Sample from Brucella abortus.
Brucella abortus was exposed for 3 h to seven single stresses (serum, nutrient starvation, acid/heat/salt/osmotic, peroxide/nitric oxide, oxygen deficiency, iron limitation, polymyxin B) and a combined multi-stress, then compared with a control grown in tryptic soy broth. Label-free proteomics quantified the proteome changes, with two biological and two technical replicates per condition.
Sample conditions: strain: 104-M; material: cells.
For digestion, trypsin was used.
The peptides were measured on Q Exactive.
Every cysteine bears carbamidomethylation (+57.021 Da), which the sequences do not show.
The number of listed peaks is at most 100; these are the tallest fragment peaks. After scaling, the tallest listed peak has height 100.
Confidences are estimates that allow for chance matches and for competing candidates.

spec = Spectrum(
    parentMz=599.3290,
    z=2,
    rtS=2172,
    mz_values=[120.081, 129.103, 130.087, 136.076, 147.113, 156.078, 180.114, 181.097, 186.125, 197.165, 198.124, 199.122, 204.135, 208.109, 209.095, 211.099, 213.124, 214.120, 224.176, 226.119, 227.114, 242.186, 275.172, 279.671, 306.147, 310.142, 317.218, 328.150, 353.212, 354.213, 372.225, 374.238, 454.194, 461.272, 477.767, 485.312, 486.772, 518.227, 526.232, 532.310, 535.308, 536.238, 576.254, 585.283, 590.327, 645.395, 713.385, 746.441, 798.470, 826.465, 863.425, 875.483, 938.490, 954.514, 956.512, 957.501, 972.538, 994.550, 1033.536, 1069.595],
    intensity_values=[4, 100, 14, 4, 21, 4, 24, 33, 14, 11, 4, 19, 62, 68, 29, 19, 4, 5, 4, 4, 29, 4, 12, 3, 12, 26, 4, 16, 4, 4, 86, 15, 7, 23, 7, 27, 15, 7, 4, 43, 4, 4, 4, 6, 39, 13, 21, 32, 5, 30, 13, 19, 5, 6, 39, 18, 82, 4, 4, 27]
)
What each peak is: 129.103 (y(1)-H2O); 130.087 (y(1)-NH3); 147.113 (y(1)); 186.125 (y(2)-H2O); 198.124 (a(2)); 204.135 (y(2)); 208.109 (b(2)-H2O); 209.095 (b(2)-NH3); 226.119 (b(2)); 306.147 (b(3)-NH3); 310.142 (internal-PET-H2O); 317.218 (y(3)); 328.150 (internal-PET); 374.238 (y(4)); 461.272 (y(5)); 477.767 (y(10)-H2O++); 486.772 (y(10)++); 532.310 (y(6)); 536.238 (b(5)-NH3); 590.327 (parent-H2O++); 645.395 (y(7)); 746.441 (y(8)); 863.425 (b(9)-H2O); 875.483 (y(9)); 972.538 (y(10)); 1033.536 (b(11)-H2O); 1069.595 (y(11))
Match: QPPETIASGLGK - high, 99%
Elemental formula: C52H88N14O18; Monoisotopic mass: 1196.6401 Da; Matched intensity: 61%; Backbone bonds with an ion: 11 of 11; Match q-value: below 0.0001; Taxon: Brucella abortus; Order taken from the database: none
Apparently also in the isolation window: KLEGGLDLPAGK/2 at m/z 599.35, with 242.186 (b(2)); 275.172 (y(3)); 372.225 (y(4)); 485.312 (y(5)); 713.385 (b(7)); 826.465 (b(8)); 956.512 (y(10))